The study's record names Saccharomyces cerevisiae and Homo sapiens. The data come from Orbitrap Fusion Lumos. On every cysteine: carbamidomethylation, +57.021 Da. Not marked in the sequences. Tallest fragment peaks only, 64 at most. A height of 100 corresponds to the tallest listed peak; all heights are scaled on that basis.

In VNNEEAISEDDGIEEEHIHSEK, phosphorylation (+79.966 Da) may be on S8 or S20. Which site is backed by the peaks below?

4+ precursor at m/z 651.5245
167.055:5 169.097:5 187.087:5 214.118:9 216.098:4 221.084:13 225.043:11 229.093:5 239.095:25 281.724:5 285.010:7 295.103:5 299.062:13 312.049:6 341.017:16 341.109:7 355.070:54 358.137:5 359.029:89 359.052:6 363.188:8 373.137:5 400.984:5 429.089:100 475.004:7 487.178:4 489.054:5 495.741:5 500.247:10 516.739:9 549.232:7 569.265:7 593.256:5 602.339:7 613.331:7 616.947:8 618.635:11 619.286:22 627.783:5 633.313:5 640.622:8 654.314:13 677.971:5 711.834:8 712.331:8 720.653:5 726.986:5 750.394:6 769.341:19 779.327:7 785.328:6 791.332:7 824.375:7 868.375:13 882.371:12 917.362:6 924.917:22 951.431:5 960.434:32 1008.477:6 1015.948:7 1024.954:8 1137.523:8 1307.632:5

Evidence: y4 at 500.247, y11++ at 654.314 and y13++ at 769.341. Fits S8. Does not fit S20. The location is S8: VNNEEAIS[Phospho]EDDGIEEEHIHSEK.

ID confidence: very high, 99%
Fragment ions:
m/z 214.118: b2
m/z 358.137: internal-NNE
m/z 363.188: y3
m/z 373.137: internal-NEE
m/z 487.178: internal-NNEE
m/z 495.741: y8-H2O++
m/z 500.247: y4
m/z 569.265: y9++
m/z 613.331: y5
m/z 654.314: y11++
m/z 711.834: y12++
m/z 712.331: y12++ iso1
m/z 750.394: y6
m/z 769.341: y13++
m/z 868.375: y15-H3PO4++
m/z 917.362: y15++
m/z 924.917: y16-H3PO4++
m/z 960.434: y17-H3PO4++
m/z 1008.477: y8
m/z 1024.954: y18-H3PO4++
m/z 1137.523: y9
m/z 1307.632: y11